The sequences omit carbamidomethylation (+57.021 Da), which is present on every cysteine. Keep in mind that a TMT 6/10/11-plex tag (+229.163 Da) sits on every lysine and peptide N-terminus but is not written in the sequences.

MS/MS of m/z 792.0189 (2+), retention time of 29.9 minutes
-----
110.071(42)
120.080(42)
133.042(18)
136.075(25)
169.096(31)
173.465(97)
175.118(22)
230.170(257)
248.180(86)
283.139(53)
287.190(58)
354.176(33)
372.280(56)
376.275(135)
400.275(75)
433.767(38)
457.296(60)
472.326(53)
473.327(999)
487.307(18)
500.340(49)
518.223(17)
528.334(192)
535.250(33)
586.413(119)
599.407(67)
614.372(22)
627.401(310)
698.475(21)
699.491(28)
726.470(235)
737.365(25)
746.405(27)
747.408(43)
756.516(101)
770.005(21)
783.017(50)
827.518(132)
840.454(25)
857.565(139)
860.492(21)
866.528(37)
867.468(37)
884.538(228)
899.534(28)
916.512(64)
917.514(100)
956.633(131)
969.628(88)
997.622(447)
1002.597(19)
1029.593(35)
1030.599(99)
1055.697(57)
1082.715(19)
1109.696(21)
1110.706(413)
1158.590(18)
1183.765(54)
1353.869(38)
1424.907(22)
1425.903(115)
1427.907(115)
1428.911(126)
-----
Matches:
  GLGAVVTGIIPK - secure
Modified residues: only the fixed ones
Molecular formula: C68[13C]8H133N15[15N]2O18
Error: +0.6 ppm
Share of listed intensity explained: 74%
Cleavages seen: 11 of 11
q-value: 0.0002
Taxon: Chaetomium thermophilum
Residues the ladder does not order: none
Fragment assignments: y1 (376.275), y2 (473.327), y3 (586.413), y4 (699.491), y5 (756.516), y6 (857.565), y7 (956.633), y8 (1055.697), y10 (1183.765), b1 (287.190), b2 (400.275), b3 (457.296), b4 (528.334), b5 (627.401), b6 (726.470), b7 (827.518), b8 (884.538), b9 (997.622), b10 (1110.706), b8-H2O (866.528), a2 (372.280), a4 (500.340), a5 (599.407), a6 (698.475), a9 (969.628), a10 (1082.715), prec-H2O++ (783.017), tag ion (230.170)

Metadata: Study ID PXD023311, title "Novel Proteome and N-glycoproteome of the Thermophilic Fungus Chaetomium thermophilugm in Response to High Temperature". The specimen is from Thermochaetoides thermophila. Experimental condition: strain: CGMCC 3.17990; material: mycelium; medium: CCM medium; time: 3 days growth; temperature: 30, 50 and 55 °C mixed in one TMT set; fraction: 15. Digest: trypsin. Instrument: Q Exactive Plus, HCD.